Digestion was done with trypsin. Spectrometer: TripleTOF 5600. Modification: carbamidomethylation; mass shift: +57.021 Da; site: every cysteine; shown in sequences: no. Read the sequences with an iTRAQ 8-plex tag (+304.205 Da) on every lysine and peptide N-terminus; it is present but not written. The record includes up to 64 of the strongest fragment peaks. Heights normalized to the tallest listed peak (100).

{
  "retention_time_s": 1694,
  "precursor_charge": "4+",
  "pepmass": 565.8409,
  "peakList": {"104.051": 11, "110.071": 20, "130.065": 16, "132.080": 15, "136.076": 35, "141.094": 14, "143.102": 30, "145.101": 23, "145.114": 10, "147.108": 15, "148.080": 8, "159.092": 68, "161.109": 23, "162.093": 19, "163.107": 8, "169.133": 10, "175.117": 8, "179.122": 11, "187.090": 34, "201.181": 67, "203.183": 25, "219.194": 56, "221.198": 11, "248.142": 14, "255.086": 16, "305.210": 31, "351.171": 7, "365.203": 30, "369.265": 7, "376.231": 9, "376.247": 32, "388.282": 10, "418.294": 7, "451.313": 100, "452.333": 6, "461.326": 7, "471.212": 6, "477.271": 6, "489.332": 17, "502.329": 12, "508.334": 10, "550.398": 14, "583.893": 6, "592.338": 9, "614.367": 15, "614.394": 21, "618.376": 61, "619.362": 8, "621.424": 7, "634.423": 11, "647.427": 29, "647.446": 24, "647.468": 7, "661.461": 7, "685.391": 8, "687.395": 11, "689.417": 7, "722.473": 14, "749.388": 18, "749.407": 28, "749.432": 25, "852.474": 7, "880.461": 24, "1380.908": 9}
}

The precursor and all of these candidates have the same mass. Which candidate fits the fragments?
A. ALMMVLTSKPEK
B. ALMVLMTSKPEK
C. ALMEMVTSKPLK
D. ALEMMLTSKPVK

ALEMMLTSKPVK (D).

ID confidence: near certain, 99%
Fragment ions:
- y(1), 451.313
- y(2), 550.398
- y(3), 647.446
- y(5) 2+, 583.893
- y(6) 2+, 634.423
- y(7), 1380.908
- b(1), 376.247
- b(2), 489.332
- b(3), 618.376
- b(4), 749.407
- b(5), 880.461
- imm M, 104.051